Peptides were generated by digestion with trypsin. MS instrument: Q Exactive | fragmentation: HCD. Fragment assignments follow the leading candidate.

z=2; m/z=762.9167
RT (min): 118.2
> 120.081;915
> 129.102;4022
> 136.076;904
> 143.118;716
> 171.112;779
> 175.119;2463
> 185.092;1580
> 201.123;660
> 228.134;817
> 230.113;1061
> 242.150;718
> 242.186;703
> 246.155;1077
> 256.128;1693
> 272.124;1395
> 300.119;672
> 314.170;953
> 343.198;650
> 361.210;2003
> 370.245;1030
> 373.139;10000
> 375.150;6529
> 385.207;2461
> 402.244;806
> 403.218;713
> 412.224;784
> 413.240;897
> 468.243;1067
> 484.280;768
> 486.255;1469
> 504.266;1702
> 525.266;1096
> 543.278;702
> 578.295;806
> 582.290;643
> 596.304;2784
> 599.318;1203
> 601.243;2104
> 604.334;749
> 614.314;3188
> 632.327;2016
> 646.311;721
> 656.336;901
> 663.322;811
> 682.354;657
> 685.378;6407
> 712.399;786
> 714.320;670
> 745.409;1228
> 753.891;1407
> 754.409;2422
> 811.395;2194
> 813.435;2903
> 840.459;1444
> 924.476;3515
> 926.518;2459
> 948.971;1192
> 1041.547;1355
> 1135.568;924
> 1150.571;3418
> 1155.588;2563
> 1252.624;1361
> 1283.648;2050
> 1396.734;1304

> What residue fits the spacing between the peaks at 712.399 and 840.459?
The peaks are 128.060 apart, matching glutamine (Q) with residue mass 128.059.

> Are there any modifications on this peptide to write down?
No modification to report.

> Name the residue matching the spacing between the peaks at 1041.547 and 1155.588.
The interval measures 114.041 and matches asparagine (N), residue mass 114.043.

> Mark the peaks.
{"175.119": "y1", "242.186": "b2", "370.245": "b3", "402.244": "y3", "412.224": "b7-NH3(2+)", "578.295": "y9(2+)", "582.290": "b5-NH3", "599.318": "b5", "685.378": "y5", "712.399": "b6", "754.409": "prec-NH3(2+)", "813.435": "y6", "840.459": "b7", "926.518": "y7", "1041.547": "y8", "1155.588": "y9", "1283.648": "y10", "1396.734": "y11"}

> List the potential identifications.
KLQNDIQPWQVR
ID confidence: confident, 99%

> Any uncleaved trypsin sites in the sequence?
Count: 1. Location: after K1.

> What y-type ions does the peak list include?
y1, y3, y5, y6, y7, y8, y9, y10 and y11.

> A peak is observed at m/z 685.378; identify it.
For m/z 685.378, the assignment is y5: the last 5 residues (PWQVR), charge 1+.

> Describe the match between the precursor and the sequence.
The deviation from the calculated m/z of 762.9177 is -1.3 ppm.